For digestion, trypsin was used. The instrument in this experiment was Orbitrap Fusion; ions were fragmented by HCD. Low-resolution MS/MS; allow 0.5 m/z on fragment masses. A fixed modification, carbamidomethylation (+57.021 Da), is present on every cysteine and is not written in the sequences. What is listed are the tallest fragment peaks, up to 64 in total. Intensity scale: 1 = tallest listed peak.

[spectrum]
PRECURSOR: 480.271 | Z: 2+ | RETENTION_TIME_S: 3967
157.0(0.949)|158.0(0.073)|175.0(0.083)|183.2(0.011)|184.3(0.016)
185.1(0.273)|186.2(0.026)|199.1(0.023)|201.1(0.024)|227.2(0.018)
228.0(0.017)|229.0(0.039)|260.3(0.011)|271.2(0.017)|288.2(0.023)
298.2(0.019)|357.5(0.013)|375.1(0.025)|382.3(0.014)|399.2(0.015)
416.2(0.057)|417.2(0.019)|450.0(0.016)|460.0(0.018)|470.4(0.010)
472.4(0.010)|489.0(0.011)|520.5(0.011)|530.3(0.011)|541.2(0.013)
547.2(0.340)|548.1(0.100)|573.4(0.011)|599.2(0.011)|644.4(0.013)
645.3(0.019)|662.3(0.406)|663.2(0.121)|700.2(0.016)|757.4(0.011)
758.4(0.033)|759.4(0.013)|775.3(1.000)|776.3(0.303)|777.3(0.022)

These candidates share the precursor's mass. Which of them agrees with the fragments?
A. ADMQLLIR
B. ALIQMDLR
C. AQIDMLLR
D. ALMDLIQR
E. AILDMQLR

Option E, AILDMQLR.

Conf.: very high, 99%
Peak identities:
157.0 a2 or y1-H2O
175.0 y1
185.1 b2
288.2 y2
416.2 y3
417.2 y3 iso1
547.2 y4
548.1 y4 iso1
662.3 y5
663.2 y5 iso1
758.4 y6-NH3
759.4 y6-NH3 iso1
775.3 y6
776.3 y6 iso1